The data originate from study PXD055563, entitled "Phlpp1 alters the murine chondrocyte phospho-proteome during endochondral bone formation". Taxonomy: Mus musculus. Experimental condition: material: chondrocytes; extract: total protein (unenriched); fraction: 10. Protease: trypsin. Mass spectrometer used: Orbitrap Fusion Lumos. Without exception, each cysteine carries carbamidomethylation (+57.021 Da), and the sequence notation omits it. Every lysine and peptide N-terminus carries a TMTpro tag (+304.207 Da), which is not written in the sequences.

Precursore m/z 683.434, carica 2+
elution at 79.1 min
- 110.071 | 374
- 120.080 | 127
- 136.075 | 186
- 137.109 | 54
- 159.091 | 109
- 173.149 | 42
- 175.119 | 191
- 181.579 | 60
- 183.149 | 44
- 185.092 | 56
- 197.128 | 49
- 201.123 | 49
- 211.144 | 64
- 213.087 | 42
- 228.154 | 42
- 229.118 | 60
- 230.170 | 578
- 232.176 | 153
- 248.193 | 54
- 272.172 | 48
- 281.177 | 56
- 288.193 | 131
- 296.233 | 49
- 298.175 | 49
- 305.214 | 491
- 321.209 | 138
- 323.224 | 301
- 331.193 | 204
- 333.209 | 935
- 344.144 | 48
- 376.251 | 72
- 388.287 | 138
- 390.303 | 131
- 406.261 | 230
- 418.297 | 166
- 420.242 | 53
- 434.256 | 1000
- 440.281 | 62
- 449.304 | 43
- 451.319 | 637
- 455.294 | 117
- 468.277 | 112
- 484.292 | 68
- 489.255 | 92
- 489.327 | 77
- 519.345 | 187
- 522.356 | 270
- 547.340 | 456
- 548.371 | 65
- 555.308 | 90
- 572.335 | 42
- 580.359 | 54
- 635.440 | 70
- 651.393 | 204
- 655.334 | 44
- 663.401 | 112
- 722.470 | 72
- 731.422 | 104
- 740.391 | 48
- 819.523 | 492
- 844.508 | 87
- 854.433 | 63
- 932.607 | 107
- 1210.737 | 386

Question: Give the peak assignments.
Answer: 434.26 -> b1+ | 451.32 -> y1+ | 819.52 -> y5+ | 305.21 -> tag ion | 547.34 -> b2+ | 522.36 -> y2+ | 406.26 -> a1+ | 519.35 -> a2+ | 932.61 -> y6+ | 731.42 -> b4+ | 844.51 -> b5+ | 722.47 -> y4+ | 635.44 -> y3+ | 298.18 -> internal LPS

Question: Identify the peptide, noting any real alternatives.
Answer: ELPSLAK 0.95

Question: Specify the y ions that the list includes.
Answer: y1, y2, y3, y4, y5 and y6.

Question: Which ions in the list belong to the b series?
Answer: b1, b2, b4 and b5.